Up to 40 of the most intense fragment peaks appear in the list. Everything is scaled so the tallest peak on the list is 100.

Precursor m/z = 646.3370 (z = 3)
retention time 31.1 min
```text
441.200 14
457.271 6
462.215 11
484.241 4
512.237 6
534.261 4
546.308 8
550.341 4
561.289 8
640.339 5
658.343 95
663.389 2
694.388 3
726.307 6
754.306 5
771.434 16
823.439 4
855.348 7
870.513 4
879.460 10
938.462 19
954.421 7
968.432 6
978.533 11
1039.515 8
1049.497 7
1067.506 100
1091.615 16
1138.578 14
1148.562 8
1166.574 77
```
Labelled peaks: y4 (462.215), y5 +V (561.289), y6 +P (658.343), y7 +I (771.434), y8 +V (870.513), b5 (550.341), b7 +GS (694.388), b8 +E (823.439), b9 +D (938.462), b10 +E (1067.506), b10²⁺ (534.261), b11 +V (1166.574), b12²⁺ +I (640.339), b10-H2O (1049.497), b11-H2O (1148.562), a10 (1039.515), a11 (1138.578), internal PVED (441.200), internal PVEDA (512.237)
Suggested sequence: VLTVHGSEDEVIPVEDAK
Match probability: 99%
Alternatives: -
Modifications: none
Calculated mass: 1935.9789 Da
Mass error: +5.3 ppm
Share of listed intensity explained: 82%
Bonds covered: 9 of 17
Precursor neutral mass: 1935.989 Da

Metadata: The sample is from Arabidopsis thaliana. Experimental condition: strain: Col-0; time: 2.5 weeks growth; medium: soil, 16 hour photoperiod. Protease: trypsin. Recorded on Q Exactive.